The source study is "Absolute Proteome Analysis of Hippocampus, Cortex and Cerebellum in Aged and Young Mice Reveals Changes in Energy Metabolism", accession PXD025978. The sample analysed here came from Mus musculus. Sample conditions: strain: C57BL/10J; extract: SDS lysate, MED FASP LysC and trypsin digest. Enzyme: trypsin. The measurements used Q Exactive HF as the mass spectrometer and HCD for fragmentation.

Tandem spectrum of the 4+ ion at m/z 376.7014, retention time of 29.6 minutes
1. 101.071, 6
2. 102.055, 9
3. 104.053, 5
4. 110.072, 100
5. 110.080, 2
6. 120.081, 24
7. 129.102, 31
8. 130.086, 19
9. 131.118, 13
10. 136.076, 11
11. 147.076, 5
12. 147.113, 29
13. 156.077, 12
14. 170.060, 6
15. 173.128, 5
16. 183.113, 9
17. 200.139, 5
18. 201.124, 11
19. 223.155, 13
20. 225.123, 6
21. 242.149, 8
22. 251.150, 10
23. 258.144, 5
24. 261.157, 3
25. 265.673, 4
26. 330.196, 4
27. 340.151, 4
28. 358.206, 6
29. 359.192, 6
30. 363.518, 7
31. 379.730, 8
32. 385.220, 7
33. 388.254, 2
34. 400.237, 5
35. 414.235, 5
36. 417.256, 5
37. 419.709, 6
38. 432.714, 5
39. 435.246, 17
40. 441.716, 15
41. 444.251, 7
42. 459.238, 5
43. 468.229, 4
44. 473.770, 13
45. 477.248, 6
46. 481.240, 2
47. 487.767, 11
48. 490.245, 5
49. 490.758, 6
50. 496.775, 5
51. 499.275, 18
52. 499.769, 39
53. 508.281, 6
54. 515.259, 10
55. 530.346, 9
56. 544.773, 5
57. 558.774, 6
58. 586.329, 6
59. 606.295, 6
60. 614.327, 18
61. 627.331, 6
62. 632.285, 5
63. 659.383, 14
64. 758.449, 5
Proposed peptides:
1. HIADRMGTPHLQK - very likely
Mods: none
Molecular formula: C64H106N22O18S
Precursor error: -0.7 ppm
Source protein: Dynamin-3 (Dnm3, Q8BZ98)
Precursor neutral mass: 1502.776 Da
Identified fragments:
101.071,imm. Q
104.053,imm. M
110.072,imm. H
129.102,y1-18
130.086,y1-17
147.113,y1
223.155,a2
251.150,b2
258.144,y2-17
388.254,y3
432.714,b8-18^2+
441.716,b8^2+
481.240,b9-18^2+
490.245,b9^2+
508.281,y4-17
558.774,b10^2+
627.331,y11^2+